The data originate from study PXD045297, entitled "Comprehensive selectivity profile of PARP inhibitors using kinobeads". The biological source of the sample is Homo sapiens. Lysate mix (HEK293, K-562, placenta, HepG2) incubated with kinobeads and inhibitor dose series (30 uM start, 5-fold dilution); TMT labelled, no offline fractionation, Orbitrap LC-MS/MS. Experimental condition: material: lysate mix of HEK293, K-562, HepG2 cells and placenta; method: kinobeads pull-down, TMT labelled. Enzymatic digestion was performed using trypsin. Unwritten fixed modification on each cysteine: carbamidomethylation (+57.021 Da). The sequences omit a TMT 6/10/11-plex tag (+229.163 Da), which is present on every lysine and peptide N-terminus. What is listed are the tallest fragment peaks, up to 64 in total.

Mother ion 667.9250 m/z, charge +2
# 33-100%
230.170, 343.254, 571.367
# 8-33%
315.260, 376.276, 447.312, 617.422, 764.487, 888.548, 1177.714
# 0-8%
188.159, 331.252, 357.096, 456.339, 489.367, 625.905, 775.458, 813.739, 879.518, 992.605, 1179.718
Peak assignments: {"376.276": "y1", "447.312": "y2", "617.422": "y4", "764.487": "y5", "879.518": "y6", "992.605": "y7", "343.254": "b1", "456.339": "b2", "571.367": "b3", "775.458": "b5", "888.548": "b6", "315.260": "a1", "230.170": "cleaved tag"}
Best match: IIDFGLAK
Match probability: 0.80
Also possible: LIDFGLAK, 0.15
Neutral mass: 1333.835 Da